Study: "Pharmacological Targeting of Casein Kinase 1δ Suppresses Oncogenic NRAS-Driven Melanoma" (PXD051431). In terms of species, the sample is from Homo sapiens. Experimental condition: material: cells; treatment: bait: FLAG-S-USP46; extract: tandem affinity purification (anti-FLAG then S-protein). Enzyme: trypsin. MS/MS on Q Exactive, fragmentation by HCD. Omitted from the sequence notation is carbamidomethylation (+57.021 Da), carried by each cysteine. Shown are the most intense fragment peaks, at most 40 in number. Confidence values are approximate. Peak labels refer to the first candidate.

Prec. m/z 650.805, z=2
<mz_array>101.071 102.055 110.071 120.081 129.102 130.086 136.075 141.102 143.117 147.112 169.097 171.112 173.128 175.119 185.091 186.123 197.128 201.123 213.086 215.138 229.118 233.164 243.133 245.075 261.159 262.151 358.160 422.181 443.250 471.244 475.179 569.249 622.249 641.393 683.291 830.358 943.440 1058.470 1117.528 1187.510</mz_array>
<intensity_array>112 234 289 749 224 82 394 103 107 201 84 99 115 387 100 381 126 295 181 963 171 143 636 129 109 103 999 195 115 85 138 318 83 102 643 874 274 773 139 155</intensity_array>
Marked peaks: 175.119 y(1) +R, 262.151 y(2) +S, 422.181 y(3) +C, 569.249 y(4) +F, 683.291 y(5) +N, 830.358 y(6) +F, 943.440 y(7) +L, 1058.470 y(8) +D, 1187.510 y(9) +E, 243.133 b(2) +LE, 358.160 b(3) +D, 471.244 b(4) +L, 215.138 a(2), 443.250 a(4), 201.123 int. DL-CO, 229.118 int. DL, 233.164 int. LF-CO, 245.075 int. ED, 261.159 int. LF, 102.055 E immonium, 120.081 F immonium
Suggested sequence: LEDLFNFCSR, probability 99%
Modified residues: only the fixed ones
Neutral mass: 1299.595 Da